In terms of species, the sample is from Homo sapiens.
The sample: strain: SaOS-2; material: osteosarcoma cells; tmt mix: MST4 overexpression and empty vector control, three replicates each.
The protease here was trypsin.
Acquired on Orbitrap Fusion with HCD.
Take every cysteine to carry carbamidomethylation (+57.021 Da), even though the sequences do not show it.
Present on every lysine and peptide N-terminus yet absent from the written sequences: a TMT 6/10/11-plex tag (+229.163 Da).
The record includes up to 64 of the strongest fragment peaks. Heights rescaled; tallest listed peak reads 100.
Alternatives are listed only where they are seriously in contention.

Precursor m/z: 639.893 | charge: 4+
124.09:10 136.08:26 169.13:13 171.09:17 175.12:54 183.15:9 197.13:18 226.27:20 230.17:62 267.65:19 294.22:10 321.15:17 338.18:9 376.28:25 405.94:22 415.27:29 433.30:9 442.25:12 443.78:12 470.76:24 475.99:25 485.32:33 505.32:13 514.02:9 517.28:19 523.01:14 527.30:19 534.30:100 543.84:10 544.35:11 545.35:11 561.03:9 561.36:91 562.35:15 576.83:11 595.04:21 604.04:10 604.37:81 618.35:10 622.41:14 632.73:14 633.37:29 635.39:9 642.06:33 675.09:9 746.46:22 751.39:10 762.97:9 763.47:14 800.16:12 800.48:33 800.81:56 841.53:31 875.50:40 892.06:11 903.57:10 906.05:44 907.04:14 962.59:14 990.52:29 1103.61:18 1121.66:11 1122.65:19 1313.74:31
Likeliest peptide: KNANKPLLDEIVPVYR
Estimated probability: 99%
Alternatives: none in contention
Chemical formula: C109[13C]12H201N26[15N]3O30; Bond coverage: 11 of 15; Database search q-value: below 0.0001; From protein: Golgi resident protein GCP60 (ACBD3, Q9H3P7); Protein's organism: Homo sapiens; Measured neutral mass: 2555.543 Da
Explained peaks: 175.12 y1+, 338.18 y2+, 534.30 y4+, 267.65 y4++, 633.37 y5+, 746.46 y6+, 875.50 y7+, 990.52 y8+, 1103.61 y9+, 1313.74 y11+, 294.22 b1++, 443.78 b4++, 622.41 b5++, 415.27 b5+++, 485.32 b7+++, 523.01 b8+++, 841.53 b9++, 561.36 b9+++, 906.05 b10++, 604.37 b10+++, 962.59 b11++, 642.06 b11+++, 675.09 b12+++, 321.15 y2-NH3+, 517.28 y4-NH3+, 635.39 precursor-H2O++++, 169.13 int(VP-CO), 197.13 int(VP), 136.08 imm. Y, 230.17 whole tag